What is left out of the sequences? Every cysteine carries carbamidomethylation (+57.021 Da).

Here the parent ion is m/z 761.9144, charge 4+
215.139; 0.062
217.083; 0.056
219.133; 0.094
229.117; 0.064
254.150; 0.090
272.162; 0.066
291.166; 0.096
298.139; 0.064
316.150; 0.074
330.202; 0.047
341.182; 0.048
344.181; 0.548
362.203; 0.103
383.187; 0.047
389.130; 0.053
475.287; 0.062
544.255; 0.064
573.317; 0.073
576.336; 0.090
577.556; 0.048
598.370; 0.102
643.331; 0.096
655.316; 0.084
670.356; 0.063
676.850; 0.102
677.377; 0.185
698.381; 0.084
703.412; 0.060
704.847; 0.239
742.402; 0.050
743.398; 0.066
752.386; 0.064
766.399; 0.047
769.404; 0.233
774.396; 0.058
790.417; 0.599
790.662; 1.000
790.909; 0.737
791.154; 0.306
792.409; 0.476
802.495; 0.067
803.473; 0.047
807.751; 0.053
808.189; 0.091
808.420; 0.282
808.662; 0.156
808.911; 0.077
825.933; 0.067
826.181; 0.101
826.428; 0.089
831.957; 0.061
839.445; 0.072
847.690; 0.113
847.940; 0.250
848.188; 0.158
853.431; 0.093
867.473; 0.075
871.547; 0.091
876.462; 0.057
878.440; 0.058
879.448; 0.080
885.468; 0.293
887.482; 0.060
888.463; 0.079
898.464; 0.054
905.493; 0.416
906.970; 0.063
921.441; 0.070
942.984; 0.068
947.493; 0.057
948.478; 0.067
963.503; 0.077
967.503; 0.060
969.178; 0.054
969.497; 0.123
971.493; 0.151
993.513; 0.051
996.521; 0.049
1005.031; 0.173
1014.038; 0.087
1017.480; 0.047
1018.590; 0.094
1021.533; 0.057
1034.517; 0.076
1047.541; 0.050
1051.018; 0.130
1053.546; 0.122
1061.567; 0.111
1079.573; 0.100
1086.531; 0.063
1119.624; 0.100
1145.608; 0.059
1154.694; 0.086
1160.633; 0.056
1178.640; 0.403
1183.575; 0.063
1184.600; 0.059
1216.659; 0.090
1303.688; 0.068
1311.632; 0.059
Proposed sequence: VSEVEVVKLENAKDNASITLLDTTIASGK
P(correct): 99%
Not ruled out: -
Formula: C131H226N34O48
Mass error: -0.1 ppm
Matched intensity: 22%
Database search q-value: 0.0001
Observed mass: 3043.628 Da
Labelled peaks:
254.150,int(ASI-H2O)
272.162,int(ASI)
291.166,y3
298.139,b3-H2O
316.150,b3
362.203,y4
475.287,y5
576.336,y6
643.331,b6
677.377,y7
742.402,b7
774.396,y8-H2O
792.409,y8
887.482,y9-H2O
888.463,y9-NH3
898.464,b17-NH3²⁺
905.493,y9
906.970,b17²⁺
963.503,b18²⁺
1005.031,b19-H2O²⁺
1014.038,b19²⁺
1061.567,b20-H2O²⁺
1079.573,y21-NH3²⁺
1119.624,y11

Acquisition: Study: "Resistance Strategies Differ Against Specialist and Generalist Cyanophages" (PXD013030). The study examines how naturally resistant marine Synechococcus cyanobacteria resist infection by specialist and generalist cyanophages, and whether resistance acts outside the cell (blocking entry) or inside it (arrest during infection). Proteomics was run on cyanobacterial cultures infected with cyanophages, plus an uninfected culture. The sample: organism: Synechococcus; treatment: cyanophage infection. Proteins were digested with trypsin. Which instrument and fragmentation? Q Exactive and HCD.